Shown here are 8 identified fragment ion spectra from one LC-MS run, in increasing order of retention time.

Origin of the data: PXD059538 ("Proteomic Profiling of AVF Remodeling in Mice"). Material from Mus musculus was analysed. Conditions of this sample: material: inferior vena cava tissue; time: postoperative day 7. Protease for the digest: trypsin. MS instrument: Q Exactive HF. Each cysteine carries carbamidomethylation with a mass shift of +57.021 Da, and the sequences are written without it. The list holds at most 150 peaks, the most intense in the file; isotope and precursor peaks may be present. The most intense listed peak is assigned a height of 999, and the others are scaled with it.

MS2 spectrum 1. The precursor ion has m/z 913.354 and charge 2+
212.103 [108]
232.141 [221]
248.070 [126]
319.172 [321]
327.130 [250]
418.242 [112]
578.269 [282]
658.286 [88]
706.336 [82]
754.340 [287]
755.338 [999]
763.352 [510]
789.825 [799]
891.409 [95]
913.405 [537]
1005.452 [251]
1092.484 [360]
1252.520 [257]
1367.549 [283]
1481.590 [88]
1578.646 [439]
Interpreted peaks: 232.141 [y2 +GR] | 319.172 [y3 +S] | 418.242 [y4 +V] | 578.269 [y5 +C] | 706.336 [y6 +Q] | 763.352 [y7 +G] | 891.409 [y8 +Q] | 1005.452 [y9 +N] | 1092.484 [y10 +S] | 1252.520 [y11 +C] | 1367.549 [y12 +D] | 1481.590 [y13 +N] | 1578.646 [y14 +P] | 789.825 [y14^2+] | 248.070 [b2 +SC] | 212.103 [PN internal] | 327.130 [PND internal]
Best match: SCPNDCSNQGQCVSGR [confident]
Bond coverage: 13 of 15; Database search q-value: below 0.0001; Protein: Tenascin (Tnc, Q80YX1); Precursor neutral mass: 1824.693 Da

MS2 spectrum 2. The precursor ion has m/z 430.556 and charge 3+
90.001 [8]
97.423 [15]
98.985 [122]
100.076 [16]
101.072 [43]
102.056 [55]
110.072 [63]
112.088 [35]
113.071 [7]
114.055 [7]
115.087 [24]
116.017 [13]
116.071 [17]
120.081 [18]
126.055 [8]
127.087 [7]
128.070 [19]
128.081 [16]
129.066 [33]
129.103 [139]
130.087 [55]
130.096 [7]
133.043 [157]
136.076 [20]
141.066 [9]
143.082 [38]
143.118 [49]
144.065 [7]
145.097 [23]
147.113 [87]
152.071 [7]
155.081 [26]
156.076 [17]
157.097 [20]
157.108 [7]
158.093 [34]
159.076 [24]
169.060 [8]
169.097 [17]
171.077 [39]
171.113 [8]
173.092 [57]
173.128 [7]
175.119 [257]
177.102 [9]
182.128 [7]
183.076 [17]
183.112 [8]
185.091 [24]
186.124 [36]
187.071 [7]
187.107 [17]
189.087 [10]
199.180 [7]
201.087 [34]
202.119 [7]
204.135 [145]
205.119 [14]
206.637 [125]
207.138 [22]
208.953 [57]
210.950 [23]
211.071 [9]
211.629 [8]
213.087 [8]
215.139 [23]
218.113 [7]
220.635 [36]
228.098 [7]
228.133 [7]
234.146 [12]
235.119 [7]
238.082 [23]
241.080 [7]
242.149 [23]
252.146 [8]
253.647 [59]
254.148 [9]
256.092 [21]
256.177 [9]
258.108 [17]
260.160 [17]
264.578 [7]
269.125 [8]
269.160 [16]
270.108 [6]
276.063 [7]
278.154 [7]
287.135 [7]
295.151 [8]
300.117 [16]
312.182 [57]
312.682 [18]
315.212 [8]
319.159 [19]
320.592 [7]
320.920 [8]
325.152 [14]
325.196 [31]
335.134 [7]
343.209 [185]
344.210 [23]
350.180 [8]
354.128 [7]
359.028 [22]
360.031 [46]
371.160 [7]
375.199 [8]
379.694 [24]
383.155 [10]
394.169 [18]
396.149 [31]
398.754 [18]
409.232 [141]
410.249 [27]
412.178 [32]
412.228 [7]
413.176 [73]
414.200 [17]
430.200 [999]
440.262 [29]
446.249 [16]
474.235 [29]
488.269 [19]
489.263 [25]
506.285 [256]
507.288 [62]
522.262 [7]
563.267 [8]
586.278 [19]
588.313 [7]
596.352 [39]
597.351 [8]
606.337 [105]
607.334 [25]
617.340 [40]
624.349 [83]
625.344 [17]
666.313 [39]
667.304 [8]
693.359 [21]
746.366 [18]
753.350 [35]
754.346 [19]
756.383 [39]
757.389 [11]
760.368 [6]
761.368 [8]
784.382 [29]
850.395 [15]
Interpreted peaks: 175.119 [y1 +R] | 312.182 [y2 +H] | 409.232 [y3 +P] | 205.119 [y3^2+] | 506.285 [y4 +P] | 253.647 [y4^2+] | 666.313 [y5 +C] | 753.350 [y6 +S] | 850.395 [y7 +P] | 474.235 [y8^2+ +P] | 256.177 [b2 +RV] | 343.209 [b3 +S] | 440.262 [b4 +P] | 220.635 [b4^2+] | 269.160 [b5^2+ +P] | 624.349 [b6 +S] | 784.382 [b7 +C] | 157.108 [y1-H2O] | 158.093 [y1-NH3] | 295.151 [y2-NH3] | 489.263 [y4-NH3] | 325.152 [y5-NH3^2+] | 120.081 [b2-NH3^2+] | 325.196 [b3-H2O] | 211.629 [b4-H2O^2+] | 260.160 [b5-H2O^2+] | 606.337 [b6-H2O] | 315.212 [a3] | 596.352 [a6] | 756.383 [a7] | 110.072 [immonium H] | 112.088 [immonium R-NH3] | 133.043 [immonium C(cam)] | 254.148 [y4^2+ iso1] | 344.210 [b3 iso1] | 507.288 [y4 iso1] | 597.351 [a6 iso1] | 757.389 [a7 iso1]
Best match: RVSPPSCPPHR [confident]
Bond coverage: 9 of 10; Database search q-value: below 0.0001; Protein: von Willebrand factor (Vwf, Q8CIZ8); Precursor neutral mass: 1288.646 Da

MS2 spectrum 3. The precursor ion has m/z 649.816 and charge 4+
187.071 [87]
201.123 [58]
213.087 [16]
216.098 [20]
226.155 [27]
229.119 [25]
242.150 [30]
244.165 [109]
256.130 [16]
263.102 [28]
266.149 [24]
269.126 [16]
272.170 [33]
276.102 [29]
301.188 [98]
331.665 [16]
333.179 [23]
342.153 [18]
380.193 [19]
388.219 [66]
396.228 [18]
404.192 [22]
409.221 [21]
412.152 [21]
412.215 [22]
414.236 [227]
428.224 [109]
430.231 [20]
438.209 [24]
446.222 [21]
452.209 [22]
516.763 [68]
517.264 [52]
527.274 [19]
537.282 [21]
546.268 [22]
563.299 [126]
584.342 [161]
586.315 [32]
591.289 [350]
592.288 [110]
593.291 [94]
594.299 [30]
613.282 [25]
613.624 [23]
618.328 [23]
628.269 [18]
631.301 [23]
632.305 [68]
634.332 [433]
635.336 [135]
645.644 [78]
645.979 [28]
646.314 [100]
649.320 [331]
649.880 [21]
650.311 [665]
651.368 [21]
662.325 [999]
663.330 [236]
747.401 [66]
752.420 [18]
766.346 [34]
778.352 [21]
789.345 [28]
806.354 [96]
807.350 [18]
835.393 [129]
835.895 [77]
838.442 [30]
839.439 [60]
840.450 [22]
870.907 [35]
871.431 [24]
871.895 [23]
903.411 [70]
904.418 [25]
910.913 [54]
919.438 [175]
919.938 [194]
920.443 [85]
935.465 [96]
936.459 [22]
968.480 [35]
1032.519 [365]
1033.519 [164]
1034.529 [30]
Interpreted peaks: 244.165 [y2 +PK] | 301.188 [y3 +G] | 388.219 [y4 +S] | 584.342 [y6 +PV] | 747.401 [y7 +Y] | 935.465 [y9 +GM] | 1032.519 [y10 +P] | 516.763 [y10^2+] | 835.393 [y16^2+] | 870.907 [y17^2+ +A] | 919.438 [y18^2+ +P] | 645.644 [y19^3+ +P] | 428.224 [b4] | 591.289 [b5 +Y] | 662.325 [b6 +A] | 331.665 [b6^2+] | 380.193 [b7^2+ +P] | 226.155 [y2-H2O] | 910.913 [y18-NH3^2+] | 269.126 [b2-NH3] | 634.332 [a6] | 216.098 [ASG internal] | 256.130 [PAS internal] | 266.149 [APP internal] | 517.264 [y10^2+ iso1] | 592.288 [b5 iso1] | 635.336 [a6 iso1] | 645.979 [y19^3+ iso1] | 663.330 [b6 iso1] | 835.895 [y16^2+ iso1] | 919.938 [y18^2+ iso1] | 920.443 [y18^2+ iso2] | 1033.519 [y10 iso1] | 1034.529 [y10 iso2]
Best match: REAAYAPPASGNQNHPGMYPVSGPK [confident]
Bond coverage: 13 of 24; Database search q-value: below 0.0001; Protein: Lipoma-preferred partner homolog (Lpp, Q8BFW7); Precursor neutral mass: 2595.235 Da

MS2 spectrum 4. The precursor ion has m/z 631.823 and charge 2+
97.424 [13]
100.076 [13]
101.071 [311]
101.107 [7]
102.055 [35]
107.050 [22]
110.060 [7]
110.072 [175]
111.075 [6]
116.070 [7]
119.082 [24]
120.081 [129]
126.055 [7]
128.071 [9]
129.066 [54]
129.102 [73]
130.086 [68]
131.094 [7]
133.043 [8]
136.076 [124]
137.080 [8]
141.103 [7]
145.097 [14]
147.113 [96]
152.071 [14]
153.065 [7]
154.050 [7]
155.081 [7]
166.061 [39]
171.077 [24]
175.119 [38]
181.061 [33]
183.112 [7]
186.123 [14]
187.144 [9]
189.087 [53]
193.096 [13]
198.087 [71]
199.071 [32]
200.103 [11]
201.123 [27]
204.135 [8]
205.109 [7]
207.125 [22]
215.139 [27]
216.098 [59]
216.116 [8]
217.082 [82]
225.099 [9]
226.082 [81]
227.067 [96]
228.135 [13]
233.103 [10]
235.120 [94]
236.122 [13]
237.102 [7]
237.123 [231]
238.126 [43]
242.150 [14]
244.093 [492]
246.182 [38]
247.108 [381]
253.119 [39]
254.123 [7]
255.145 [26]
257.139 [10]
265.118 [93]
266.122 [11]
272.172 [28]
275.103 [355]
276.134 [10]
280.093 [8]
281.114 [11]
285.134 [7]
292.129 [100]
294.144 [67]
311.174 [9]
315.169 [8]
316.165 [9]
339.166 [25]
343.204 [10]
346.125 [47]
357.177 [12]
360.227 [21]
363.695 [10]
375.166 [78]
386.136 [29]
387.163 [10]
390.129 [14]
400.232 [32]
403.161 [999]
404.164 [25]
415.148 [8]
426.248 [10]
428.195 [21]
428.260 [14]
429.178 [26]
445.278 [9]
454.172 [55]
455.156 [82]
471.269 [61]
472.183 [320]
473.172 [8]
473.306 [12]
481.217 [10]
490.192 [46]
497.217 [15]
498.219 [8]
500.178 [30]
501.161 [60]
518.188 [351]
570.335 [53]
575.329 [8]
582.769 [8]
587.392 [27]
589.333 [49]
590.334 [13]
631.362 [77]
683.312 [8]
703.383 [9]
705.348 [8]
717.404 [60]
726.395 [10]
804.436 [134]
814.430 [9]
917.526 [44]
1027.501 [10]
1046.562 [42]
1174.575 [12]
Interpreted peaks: 175.119 [y1 +R] | 272.172 [y2 +P] | 400.232 [y4 +GA] | 471.269 [y5 +A] | 570.335 [y6 +V] | 717.404 [y7 +F] | 804.436 [y8 +S] | 917.526 [y9 +L] | 1046.562 [y10 +E] | 217.082 [b2 +SE] | 346.125 [b3 +E] | 255.145 [y2-NH3] | 199.071 [b2-H2O] | 189.087 [a2] | 102.055 [immonium E] | 120.081 [immonium F]
Best match: SEELSFVAGAPR [fairly confident]
Bond coverage: 9 of 11; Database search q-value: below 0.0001; Protein: Integrin alpha-7 (Itga7, Q61738); Precursor neutral mass: 1261.631 Da

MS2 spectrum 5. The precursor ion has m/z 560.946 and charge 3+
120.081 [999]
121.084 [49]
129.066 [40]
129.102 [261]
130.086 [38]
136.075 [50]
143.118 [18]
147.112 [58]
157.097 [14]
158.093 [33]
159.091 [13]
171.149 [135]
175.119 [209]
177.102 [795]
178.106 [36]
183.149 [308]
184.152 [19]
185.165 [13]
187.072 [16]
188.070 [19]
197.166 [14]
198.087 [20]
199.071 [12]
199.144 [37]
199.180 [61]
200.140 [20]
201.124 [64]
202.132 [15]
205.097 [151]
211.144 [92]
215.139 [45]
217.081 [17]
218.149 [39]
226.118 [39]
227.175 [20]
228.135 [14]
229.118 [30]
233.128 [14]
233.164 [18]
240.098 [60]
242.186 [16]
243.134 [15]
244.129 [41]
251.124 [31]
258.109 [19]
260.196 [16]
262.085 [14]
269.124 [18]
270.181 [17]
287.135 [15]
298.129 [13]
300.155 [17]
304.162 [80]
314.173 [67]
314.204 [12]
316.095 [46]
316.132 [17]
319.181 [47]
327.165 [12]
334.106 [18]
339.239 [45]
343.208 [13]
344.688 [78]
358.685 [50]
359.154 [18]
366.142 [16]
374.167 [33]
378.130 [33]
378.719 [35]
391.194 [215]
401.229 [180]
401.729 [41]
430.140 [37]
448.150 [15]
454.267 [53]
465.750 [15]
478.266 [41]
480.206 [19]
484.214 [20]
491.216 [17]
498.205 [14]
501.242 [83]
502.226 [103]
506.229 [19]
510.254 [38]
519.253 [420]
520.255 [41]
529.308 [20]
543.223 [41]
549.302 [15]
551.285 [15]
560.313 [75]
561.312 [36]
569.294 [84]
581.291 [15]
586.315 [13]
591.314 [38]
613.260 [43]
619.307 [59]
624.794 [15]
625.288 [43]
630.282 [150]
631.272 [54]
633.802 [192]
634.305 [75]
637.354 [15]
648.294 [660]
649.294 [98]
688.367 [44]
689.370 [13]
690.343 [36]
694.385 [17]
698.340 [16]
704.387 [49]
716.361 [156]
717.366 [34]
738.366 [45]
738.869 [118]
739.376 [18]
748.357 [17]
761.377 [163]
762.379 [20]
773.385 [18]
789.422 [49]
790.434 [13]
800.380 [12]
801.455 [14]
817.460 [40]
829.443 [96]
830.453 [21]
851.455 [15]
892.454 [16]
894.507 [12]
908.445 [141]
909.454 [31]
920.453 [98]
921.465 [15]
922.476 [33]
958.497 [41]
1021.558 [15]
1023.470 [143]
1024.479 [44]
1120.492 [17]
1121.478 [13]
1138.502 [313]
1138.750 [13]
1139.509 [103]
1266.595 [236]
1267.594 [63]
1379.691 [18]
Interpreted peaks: 175.119 [y1 +R] | 304.162 [y2 +E] | 391.194 [y3 +S] | 519.253 [y4 +Q] | 648.294 [y5 +E] | 761.377 [y6 +L] | 908.445 [y7 +F] | 1023.470 [y8 +D] | 1138.502 [y9 +D] | 1266.595 [y10 +K] | 633.802 [y10^2+] | 1379.691 [y11 +I] | 690.343 [y11^2+] | 738.869 [y12^2+ +P] | 205.097 [b2 +GF] | 773.385 [b7] | 920.453 [b8 +F] | 158.093 [y1-NH3] | 287.135 [y2-NH3] | 374.167 [y3-NH3] | 501.242 [y4-H2O] | 502.226 [y4-NH3] | 251.124 [y4-H2O^2+] | 630.282 [y5-H2O] | 631.272 [y5-NH3] | 1120.492 [y9-H2O] | 1121.478 [y9-NH3] | 624.794 [y10-H2O^2+] | 625.288 [y10-NH3^2+] | 177.102 [a2] | 892.454 [a8] | 183.149 [PI-CO internal] | 199.071 [SE-H2O internal] | 211.144 [PI internal] | 215.139 [LE-CO internal] | 217.081 [SE internal] | 240.098 [EQ-H2O internal] | 242.186 [IK internal] | 243.134 [LE internal] | 244.129 [KD internal] | 258.109 [EQ internal] | 339.239 [PIK internal] | 359.154 [KDD internal] | 378.130 [DDF internal] | 454.267 [PIKD internal] | 491.216 [DDFL internal] | 569.294 [PIKDD internal] | 716.361 [PIKDDF internal] | 120.081 [immonium F] | 121.084 [immonium F iso1] | 178.106 [a2 iso1] | 184.152 [PI-CO internal iso1] | 520.255 [y4 iso1] | 634.305 [y10^2+ iso1] | 649.294 [y5 iso1] | 717.366 [PIKDDF internal iso1] | 739.376 [y12^2+ iso1] | 762.379 [y6 iso1] | 909.454 [y7 iso1] | 1024.479 [y8 iso1] | 1139.509 [y9 iso1] | 1267.594 [y10 iso1]
Best match: GFPIKDDFLEQSER [confident]
Bond coverage: 12 of 13; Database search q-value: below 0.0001; Protein: Alpha-2-antiplasmin (Serpinf2, Q61247); Precursor neutral mass: 1679.816 Da

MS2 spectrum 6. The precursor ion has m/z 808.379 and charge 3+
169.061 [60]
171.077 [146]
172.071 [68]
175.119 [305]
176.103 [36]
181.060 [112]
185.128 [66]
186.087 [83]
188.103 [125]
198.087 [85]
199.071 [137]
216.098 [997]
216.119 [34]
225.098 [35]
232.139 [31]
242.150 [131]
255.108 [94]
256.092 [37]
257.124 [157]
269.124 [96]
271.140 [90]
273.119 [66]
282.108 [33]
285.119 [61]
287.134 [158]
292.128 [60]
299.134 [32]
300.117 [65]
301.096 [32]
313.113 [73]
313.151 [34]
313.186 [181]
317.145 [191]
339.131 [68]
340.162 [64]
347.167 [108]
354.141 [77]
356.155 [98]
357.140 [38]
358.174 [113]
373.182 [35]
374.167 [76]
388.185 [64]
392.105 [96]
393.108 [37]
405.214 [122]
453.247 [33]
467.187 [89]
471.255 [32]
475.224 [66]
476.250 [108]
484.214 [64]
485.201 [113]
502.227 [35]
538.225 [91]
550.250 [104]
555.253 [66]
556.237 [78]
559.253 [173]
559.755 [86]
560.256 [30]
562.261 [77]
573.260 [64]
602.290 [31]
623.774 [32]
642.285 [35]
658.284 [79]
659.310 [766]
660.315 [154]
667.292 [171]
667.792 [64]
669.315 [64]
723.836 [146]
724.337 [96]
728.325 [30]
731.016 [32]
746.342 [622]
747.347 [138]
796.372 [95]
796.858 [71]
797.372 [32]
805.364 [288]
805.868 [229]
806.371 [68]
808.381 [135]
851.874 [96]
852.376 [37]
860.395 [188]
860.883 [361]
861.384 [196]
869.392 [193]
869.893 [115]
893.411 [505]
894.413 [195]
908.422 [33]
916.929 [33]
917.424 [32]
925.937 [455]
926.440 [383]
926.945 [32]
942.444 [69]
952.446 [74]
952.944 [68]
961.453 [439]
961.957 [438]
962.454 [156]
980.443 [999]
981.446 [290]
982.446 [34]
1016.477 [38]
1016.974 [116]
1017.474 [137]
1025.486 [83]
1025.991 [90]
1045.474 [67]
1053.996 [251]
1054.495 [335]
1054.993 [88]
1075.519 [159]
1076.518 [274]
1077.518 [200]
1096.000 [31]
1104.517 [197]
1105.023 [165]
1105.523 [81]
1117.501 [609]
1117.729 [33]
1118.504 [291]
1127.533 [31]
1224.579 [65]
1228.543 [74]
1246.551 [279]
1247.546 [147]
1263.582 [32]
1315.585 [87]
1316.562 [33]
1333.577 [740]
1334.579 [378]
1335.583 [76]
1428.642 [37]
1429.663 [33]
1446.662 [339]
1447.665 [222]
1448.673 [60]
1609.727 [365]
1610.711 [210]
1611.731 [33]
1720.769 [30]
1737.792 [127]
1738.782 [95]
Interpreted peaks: 175.119 [y1 +R] | 347.167 [y3 +GD] | 475.224 [y4 +Q] | 562.261 [y5 +S] | 659.310 [y6 +P] | 746.342 [y7 +S] | 893.411 [y8 +F] | 980.443 [y9 +S] | 1117.501 [y10 +H] | 559.253 [y10^2+] | 1246.551 [y11 +E] | 623.774 [y11^2+] | 1333.577 [y12 +S] | 667.292 [y12^2+] | 1446.662 [y13 +L] | 723.836 [y13^2+] | 1609.727 [y14 +Y] | 805.364 [y14^2+] | 1737.792 [y15 +Q] | 869.392 [y15^2+] | 925.937 [y16^2+ +L] | 961.453 [y17^2+ +A] | 1025.486 [y18^2+ +Q] | 1053.996 [y19^2+ +G] | 1104.517 [y20^2+ +T] | 216.098 [b2 +TN] | 317.145 [b3 +T] | 374.167 [b4 +G] | 502.227 [b5 +Q] | 573.260 [b6 +A] | 273.119 [y2-NH3] | 642.285 [y6-NH3] | 550.250 [y10-H2O^2+] | 1228.543 [y11-H2O] | 658.284 [y12-H2O^2+] | 1428.642 [y13-H2O] | 796.858 [y14-NH3^2+] | 1720.769 [y15-NH3] | 860.395 [y15-H2O^2+] | 860.883 [y15-NH3^2+] | 916.929 [y16-H2O^2+] | 952.446 [y17-H2O^2+] | 1016.477 [y18-H2O^2+] | 1016.974 [y18-NH3^2+] | 1045.474 [y19-NH3^2+] | 1096.000 [y20-NH3^2+] | 198.087 [b2-H2O] | 199.071 [b2-NH3] | 299.134 [b3-H2O] | 300.117 [b3-NH3] | 356.155 [b4-H2O] | 357.140 [b4-NH3] | 484.214 [b5-H2O] | 485.201 [b5-NH3] | 555.253 [b6-H2O] | 556.237 [b6-NH3] | 669.315 [b7-NH3] | 188.103 [a2] | 808.381 [precursor^3+] | 185.128 [AL internal] | 186.087 [GQ internal] | 225.098 [HS internal] | 242.150 [LQ internal] | 257.124 [GQA internal] | 269.124 [TGQ-H2O internal] | 287.134 [TGQ internal] | 292.128 [QY internal] | 313.151 [PSQ internal] | 313.186 [QAL internal] | 354.141 [SEH internal] | 358.174 [TGQA internal] | 405.214 [LQY internal] | 476.250 [ALQY internal] | 559.755 [y10^2+ iso1] | 560.256 [y10^2+ iso2] | 660.315 [y6 iso1] | 667.792 [y12^2+ iso1] | 724.337 [y13^2+ iso1] | 747.347 [y7 iso1] | 805.868 [y14^2+ iso1] | 806.371 [y14^2+ iso2] | 861.384 [y15-NH3^2+ iso1] | 869.893 [y15^2+ iso1] | 894.413 [y8 iso1] | 917.424 [y16-H2O^2+ iso1] | 926.440 [y16^2+ iso1] | 926.945 [y16^2+ iso2] | 952.944 [y17-H2O^2+ iso1] | 961.957 [y17^2+ iso1] | 962.454 [y17^2+ iso2] | 981.446 [y9 iso1] | 982.446 [y9 iso2] | 1017.474 [y18-NH3^2+ iso1] | 1025.991 [y18^2+ iso1] | 1054.495 [y19^2+ iso1] | 1054.993 [y19^2+ iso2] | 1105.023 [y20^2+ iso1] | 1105.523 [y20^2+ iso2] | 1118.504 [y10 iso1] | 1247.546 [y11 iso1] | 1334.579 [y12 iso1] | 1335.583 [y12 iso2] | 1447.665 [y13 iso1] | 1448.673 [y13 iso2] | 1738.782 [y15 iso1]
Best match: TNTGQALQYLSEHSFSPSQGDR [confident]
Bond coverage: 19 of 21; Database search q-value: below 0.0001; Protein: von Willebrand factor (Vwf, Q8CIZ8); Precursor neutral mass: 2422.115 Da

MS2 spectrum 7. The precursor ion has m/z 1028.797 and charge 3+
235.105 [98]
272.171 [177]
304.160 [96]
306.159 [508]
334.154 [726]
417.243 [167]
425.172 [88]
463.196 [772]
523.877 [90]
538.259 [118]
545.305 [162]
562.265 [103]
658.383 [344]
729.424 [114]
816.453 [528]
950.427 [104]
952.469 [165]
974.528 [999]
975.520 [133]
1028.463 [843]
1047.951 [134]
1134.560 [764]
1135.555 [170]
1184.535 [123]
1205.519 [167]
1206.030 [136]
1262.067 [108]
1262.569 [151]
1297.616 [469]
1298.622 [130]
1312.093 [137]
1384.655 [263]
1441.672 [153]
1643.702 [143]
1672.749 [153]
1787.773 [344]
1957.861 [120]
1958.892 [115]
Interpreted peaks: 304.160 [y2 +ER] | 417.243 [y3 +L] | 545.305 [y4 +Q] | 658.383 [y5 +L] | 729.424 [y6 +A] | 816.453 [y7 +S] | 974.528 [y9 +GT] | 1134.560 [y10 +C] | 1384.655 [y12 +SY] | 1441.672 [y13 +G] | 1672.749 [y15 +CA] | 1957.861 [y18 +GID] | 1047.951 [y19^2+ +H] | 1205.519 [y22^2+ +GEE] | 1262.067 [y23^2+ +I] | 334.154 [b2 +FW] | 463.196 [b3 +E] | 562.265 [b4 +V] | 1184.535 [b10] | 1297.616 [b11 +I] | 1643.702 [b14 +DCA] | 1787.773 [b16 +GS] | 306.159 [a2] | 1135.555 [y10 iso1] | 1206.030 [y22^2+ iso1] | 1262.569 [y23^2+ iso1] | 1298.622 [b11 iso1]
Best match: FWEVIGEEHGIDCAGSYCGTSALQLER [confident]
Bond coverage: 20 of 26; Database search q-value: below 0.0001; Protein: Tubulin beta-1 chain (Tubb1, A2AQ07); Precursor neutral mass: 3083.369 Da

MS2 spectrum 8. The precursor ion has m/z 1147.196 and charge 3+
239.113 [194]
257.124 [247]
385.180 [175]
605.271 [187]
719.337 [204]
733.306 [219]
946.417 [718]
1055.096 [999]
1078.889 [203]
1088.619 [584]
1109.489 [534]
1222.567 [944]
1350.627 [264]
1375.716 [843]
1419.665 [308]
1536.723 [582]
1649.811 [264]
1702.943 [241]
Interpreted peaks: 946.417 [b8] | 1109.489 [b9 +Y] | 1222.567 [b10 +L] | 1350.627 [b11 +Q] | 719.337 [b12^2+ +S] | 1536.723 [b13 +V] | 1649.811 [b14 +L] | 1419.665 [b12-H2O] | 257.124 [QQ internal] | 385.180 [QQQ internal]
Best match: AEERPTFDYLQSVLDDFYTATEGQYQQQP [fairly confident]
Bond coverage: 7 of 28; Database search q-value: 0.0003; Protein: Tyrosine-protein kinase Lyn (Lyn, P25911); Precursor neutral mass: 3438.566 Da